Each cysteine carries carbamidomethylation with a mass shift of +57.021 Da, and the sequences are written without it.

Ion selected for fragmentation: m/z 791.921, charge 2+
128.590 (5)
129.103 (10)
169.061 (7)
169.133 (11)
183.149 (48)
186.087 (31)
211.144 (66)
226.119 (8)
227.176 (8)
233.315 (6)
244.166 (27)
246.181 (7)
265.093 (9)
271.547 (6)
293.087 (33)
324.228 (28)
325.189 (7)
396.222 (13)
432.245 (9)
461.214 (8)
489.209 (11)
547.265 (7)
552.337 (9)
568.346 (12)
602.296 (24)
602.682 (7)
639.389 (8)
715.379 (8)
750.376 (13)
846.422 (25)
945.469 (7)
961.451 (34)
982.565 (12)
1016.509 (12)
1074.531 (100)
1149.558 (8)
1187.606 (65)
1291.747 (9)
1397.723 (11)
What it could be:
* GQPLIIDGELDADVK (confident, 99%)
Matched intensity: 65%
Backbone bonds with an ion: 8 of 14
Protein: Nuclear migration protein nudC (LOC113494922, A0A7E5VLS0)
Residues: 209-223
Taxon: Trichoplusia ni
Precursor neutral mass: 1581.827 Da
Order taken from the database: G1-Q2, P3-L4, G8-L10, A12-D13, V14-K15
Matched peaks: y1-H2O 129.10 | b2-NH3 169.06 | PL-CO internal 183.15 | b2 186.09 | PL internal 211.14 | QP internal 226.12 | LI internal 227.18 | y2 246.18 | PLI internal 324.23 | b4 396.22 | y4 432.25 | y5 547.27 | PLIID internal 552.34 | y8 846.42 | y9 961.45 | y10 1074.53 | y11 1187.61

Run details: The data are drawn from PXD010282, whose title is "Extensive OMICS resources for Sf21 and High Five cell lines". Species in the dataset: Spodoptera frugiperda and Trichoplusia ni. Recorded for this sample: strain: High Five; material: cells; extract: tryptic peptides, high pH reversed-phase prefractionated; method: MaxQuant Andromeda peak list, HCD FTMS. Proteolysis: trypsin. The peak lists were processed by MaxQuant, which moves fragments of known charge to their 1+ m/z.